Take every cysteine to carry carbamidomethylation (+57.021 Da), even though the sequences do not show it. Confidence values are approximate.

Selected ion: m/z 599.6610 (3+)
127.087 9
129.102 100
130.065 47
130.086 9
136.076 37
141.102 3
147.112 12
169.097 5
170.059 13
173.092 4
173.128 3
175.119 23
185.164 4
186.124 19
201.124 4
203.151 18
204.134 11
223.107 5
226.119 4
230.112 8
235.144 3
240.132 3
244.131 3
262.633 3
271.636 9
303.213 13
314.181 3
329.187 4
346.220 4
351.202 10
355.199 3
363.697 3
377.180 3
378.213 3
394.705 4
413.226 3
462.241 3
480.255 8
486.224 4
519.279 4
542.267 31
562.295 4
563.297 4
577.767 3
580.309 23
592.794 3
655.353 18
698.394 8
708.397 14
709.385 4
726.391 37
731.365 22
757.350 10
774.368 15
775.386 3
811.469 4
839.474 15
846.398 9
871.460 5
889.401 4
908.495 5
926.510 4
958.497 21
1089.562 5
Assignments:
  129.102 y1-H2O
  726.391 b6
  136.076 imm(Y)
  542.267 b4
  580.309 y5
  958.497 y8
  186.124 y2-H2O
  655.353 b5
  839.474 b7
  708.397 y6
  147.112 y1
  204.134 y2
  351.202 y3
  130.086 y1-NH3
  271.636 b4^2+
  698.394 a6
  230.112 internal TQ
  871.460 y7
  908.495 b8-H2O
  1089.562 b9
  926.510 b8
  201.124 internal LS
  563.297 y10-NH3^2+
  562.295 y5-H2O
  462.241 y4-NH3
  377.180 internal TQF
  173.128 internal LS-CO
  413.226 b3
  363.697 b6^2+
  262.633 b4-H2O^2+
  240.132 y4^2+
Suggested sequence: QRQEIALSYKTQFGK (confidence 0.98)
Elemental formula: C80H129N23O24; Calculated monoisotopic mass: 1795.9581 Da; Backbone bonds with an ion: 12 of 14; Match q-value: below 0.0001

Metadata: Organism: Dreissena polymorpha. Cleaved with trypsin. What were the spectra measured on? Q Exactive HF.